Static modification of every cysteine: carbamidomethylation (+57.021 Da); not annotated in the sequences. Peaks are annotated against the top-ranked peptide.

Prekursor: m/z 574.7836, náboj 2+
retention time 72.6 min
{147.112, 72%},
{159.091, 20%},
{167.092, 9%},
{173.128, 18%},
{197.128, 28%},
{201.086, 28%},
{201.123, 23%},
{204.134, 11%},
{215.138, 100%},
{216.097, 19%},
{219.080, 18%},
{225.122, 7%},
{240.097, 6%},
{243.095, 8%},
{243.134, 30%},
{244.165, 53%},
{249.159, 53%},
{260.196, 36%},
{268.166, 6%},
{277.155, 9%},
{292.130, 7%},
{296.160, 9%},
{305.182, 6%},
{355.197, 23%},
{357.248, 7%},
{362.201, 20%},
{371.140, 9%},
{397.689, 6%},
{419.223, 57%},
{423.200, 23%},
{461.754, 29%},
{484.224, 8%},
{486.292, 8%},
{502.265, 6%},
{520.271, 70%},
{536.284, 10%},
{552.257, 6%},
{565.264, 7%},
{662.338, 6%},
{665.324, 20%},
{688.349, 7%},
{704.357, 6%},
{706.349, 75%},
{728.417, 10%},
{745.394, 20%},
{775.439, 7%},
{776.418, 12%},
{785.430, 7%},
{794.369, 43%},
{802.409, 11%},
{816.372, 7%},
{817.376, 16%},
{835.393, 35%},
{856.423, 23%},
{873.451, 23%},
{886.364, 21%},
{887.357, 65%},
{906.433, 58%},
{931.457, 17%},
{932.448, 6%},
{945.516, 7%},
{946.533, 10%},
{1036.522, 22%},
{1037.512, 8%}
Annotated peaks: y1 147.112, W immonium 159.091, internal-AE 201.086, y2 204.134, a2 215.138, internal-TGG 216.097, b2-H2O 225.122, b2 243.134, b3-H2O 296.160, y3 305.182, y4 362.201, y5 419.223, y6-H2O 502.265, y6 520.271, y7 706.349, y8-H2O 817.376, y8 835.393, y9 906.433
Best hit: ELAEWTGGTGK
Estimated confidence: very strong
Alternatives: none
Elemental formula: C50H77N13O18
Matched intensity: 45%
Protein: GTPase HflX (hflX, Q6MIB6)
Protein's organism: Bdellovibrio bacteriovorus
Stretches of unproven order: E1-L2

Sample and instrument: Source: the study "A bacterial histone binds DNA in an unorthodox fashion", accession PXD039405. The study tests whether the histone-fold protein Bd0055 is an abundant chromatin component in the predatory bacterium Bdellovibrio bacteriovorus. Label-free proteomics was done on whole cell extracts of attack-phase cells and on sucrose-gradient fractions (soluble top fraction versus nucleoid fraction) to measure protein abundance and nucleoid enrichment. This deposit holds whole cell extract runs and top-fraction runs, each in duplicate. The peptides come from proteins digested with trypsin. Fragmentation method: HCD.